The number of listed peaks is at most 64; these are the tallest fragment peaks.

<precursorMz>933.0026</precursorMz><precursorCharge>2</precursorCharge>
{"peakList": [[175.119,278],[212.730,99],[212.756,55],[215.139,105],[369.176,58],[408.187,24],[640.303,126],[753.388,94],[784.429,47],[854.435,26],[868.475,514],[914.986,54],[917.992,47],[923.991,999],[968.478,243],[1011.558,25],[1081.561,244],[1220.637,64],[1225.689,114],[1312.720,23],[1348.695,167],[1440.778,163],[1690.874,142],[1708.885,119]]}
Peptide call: Q(+0.98)LGSLQRLNTLSQYSR
Match confidence: 98%
Mass error: +5.6 ppm
Backbone bonds with an ion: 9 of 15
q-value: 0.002
Organism: Homo sapiens
Order not fixed by the main ion series: L2-R7, Y14-S15
Peaks accounted for: 175.119 (y1); 215.139 (a2); 369.176 (b4-H2O); 408.187 (y3-NH3); 640.303 (y5); 753.388 (y6); 784.429 (b7); 854.435 (y7); 868.475 (y15(2+)); 923.991 (parent-H2O(2+)); 968.478 (y8); 1011.558 (b9); 1081.561 (y9); 1220.637 (y10-NH3); 1225.689 (b11); 1312.720 (b12); 1348.695 (y11-NH3); 1440.778 (b13); 1690.874 (b15)

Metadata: The sample was obtained from Homo sapiens. The sample: material: dental calculus (ancient). Digestion was done with trypsin. The peptides were measured on Q Exactive HF.